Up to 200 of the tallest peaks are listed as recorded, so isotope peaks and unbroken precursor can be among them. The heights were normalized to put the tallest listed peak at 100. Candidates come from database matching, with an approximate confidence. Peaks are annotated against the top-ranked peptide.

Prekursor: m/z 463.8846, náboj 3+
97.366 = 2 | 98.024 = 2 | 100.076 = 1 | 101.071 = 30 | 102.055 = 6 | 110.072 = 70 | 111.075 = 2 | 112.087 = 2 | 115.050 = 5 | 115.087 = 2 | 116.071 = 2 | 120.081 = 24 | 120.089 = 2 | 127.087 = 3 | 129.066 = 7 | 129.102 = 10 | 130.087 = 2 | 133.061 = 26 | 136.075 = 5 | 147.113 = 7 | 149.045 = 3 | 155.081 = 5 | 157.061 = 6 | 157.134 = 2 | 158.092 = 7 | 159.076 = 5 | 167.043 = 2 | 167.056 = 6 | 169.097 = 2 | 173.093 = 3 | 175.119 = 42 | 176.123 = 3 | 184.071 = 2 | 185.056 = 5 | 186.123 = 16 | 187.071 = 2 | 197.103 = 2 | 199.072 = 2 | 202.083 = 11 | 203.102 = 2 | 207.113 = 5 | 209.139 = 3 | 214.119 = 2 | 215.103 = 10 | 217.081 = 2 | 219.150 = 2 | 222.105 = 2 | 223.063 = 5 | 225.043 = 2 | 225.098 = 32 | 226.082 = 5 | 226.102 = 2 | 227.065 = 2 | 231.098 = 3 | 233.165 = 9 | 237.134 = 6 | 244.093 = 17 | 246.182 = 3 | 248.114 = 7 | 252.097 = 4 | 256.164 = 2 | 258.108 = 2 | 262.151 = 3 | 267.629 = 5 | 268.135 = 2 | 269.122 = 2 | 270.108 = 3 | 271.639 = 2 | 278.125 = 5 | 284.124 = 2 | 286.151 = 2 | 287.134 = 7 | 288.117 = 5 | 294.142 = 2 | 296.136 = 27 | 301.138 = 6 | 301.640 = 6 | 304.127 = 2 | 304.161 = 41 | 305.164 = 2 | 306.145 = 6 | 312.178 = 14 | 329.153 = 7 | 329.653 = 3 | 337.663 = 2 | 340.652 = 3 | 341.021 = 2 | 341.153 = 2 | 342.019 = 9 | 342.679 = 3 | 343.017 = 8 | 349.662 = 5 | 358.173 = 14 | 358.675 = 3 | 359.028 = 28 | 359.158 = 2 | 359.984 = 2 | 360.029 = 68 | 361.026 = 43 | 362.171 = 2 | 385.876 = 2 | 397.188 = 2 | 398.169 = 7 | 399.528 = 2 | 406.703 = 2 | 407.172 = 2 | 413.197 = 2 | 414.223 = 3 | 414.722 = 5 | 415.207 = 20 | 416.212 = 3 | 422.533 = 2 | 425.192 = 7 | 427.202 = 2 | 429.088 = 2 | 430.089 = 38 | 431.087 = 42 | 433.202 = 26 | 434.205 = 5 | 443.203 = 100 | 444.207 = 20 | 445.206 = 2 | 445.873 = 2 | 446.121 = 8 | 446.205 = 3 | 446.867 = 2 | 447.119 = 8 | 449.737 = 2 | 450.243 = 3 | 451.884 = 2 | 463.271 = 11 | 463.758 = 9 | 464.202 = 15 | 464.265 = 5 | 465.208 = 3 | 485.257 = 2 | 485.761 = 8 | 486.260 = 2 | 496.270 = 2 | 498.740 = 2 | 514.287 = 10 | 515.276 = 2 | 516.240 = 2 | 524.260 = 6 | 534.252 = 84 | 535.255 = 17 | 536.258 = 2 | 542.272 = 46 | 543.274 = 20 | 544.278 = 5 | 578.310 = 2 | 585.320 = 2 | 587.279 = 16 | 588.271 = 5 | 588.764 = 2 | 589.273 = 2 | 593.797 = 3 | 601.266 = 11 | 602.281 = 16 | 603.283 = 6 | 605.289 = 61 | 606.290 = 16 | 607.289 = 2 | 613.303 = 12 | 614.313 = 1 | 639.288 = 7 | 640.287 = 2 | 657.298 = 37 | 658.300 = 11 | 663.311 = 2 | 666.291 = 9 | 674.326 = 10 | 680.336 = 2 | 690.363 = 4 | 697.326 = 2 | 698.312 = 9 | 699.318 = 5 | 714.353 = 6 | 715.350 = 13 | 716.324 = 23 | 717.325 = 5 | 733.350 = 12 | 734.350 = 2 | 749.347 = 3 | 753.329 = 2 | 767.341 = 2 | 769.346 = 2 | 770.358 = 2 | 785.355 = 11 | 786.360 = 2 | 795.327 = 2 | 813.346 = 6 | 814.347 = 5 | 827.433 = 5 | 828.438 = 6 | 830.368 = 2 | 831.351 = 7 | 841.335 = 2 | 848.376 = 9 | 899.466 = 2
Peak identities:
* 101.071 = Q immonium
* 102.055 = E immonium
* 110.072 = H immonium
* 111.075 = H immonium isotope
* 112.087 = R-NH3 immonium
* 120.081 = F immonium
* 155.081 = internal AT-H2O
* 158.092 = y1-NH3
* 159.076 = internal SA
* 173.093 = internal AT
* 175.119 = y1
* 176.123 = y1 isotope
* 197.103 = a2
* 203.102 = internal TE-CO
* 215.103 = internal VD
* 222.105 = b4^2+
* 225.098 = b2
* 226.102 = b2 isotope
* 231.098 = internal TE
* 244.093 = internal DQ
* 267.629 = y4^2+
* 271.639 = b5^2+
* 278.125 = b3-H2O
* 286.151 = y2-H2O
* 287.134 = y2-NH3
* 294.142 = y5-H2O^2+
* 296.136 = b3
* 304.161 = y2
* 305.164 = y2 isotope
* 306.145 = internal SAF
* 329.153 = b6^2+
* 329.653 = b6^2+ isotope
* 358.173 = y6-H2O^2+
* 358.675 = y6-H2O^2+ isotope
* 362.171 = internal FVD
* 415.207 = a4
* 416.212 = a4 isotope
* 425.192 = b4-H2O
* 433.202 = y3
* 434.205 = y3 isotope
* 443.203 = b4
* 444.207 = b4 isotope
* 445.206 = b4 2nd isotope
* 516.240 = y4-H2O
* 524.260 = b5-H2O
* 534.252 = y4
* 535.255 = y4 isotope
* 536.258 = y4 2nd isotope
* 542.272 = b5
* 543.274 = b5 isotope
* 544.278 = b5 2nd isotope
* 587.279 = y5-H2O
* 605.289 = y5
* 606.290 = y5 isotope
* 607.289 = y5 2nd isotope
* 639.288 = b6-H2O
* 640.287 = b6-H2O isotope
* 657.298 = b6
* 658.300 = b6 isotope
* 716.324 = y6-NH3
* 717.325 = y6-NH3 isotope
* 733.350 = y6
* 734.350 = y6 isotope
* 767.341 = b7-H2O
* 785.355 = b7
* 786.360 = b7 isotope
* 830.368 = y7-H2O
* 831.351 = y7-NH3
* 848.376 = y7
What it could be: {"HSAFVDQATEER": "confident, 99%"}
Molecular formula: C58H88N18O22; Error: -0.1 ppm; Backbone bonds with an ion: 10 of 11; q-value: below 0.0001; Source protein: 2-oxoglutarate dehydrogenase E1 component (Pden_0555, A1AZH3); Location: 669-680; Observed mass: 1388.632 Da

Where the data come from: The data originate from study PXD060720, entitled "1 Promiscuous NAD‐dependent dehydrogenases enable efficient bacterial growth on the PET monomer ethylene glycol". The origin of the sample is Paracoccus denitrificans SD1. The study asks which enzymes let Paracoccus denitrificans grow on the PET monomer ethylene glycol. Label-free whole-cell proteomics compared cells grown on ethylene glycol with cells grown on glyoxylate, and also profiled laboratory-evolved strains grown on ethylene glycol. Conditions of this sample: material: cells. Digested with trypsin. Which instrument and fragmentation? Orbitrap Exploris 480 and HCD.